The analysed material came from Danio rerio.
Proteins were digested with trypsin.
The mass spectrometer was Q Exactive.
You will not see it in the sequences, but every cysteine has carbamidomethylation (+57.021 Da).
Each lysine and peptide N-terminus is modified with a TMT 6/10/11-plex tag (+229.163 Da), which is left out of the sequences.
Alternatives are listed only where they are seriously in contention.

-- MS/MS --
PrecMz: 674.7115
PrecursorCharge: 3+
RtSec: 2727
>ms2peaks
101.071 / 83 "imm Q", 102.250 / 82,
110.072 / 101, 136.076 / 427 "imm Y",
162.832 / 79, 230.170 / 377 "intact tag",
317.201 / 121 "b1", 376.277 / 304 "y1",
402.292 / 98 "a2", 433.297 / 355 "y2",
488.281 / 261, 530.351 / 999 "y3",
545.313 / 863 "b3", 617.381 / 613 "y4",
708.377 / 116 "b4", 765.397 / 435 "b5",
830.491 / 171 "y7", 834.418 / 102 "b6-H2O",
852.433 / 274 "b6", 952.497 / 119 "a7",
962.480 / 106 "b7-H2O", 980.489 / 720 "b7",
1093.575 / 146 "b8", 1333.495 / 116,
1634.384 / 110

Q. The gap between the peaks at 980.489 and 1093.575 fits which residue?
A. The step is 113.086; leucine or isoleucine (L/I) has residue mass 113.084 and matches it.

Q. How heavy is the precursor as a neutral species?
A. 2021.113 Da, i.e. (m/z − 1.00728) × 3.

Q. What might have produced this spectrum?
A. SLDYGSQLVGGVSPGK, 0.99

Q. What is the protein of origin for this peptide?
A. Succinate--CoA ligase [ADP/GDP-forming] subunit alpha, mitochondrial (suclg1, Q66I58), residues 53 to 68.

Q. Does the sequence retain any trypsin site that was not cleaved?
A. No, none.

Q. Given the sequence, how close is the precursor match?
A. Theory gives m/z 674.7139; the error is then -3.6 ppm.

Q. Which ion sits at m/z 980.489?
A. m/z 980.489 corresponds to b7, i.e. the first 7 residues (SLDYGSQ), charge 1+.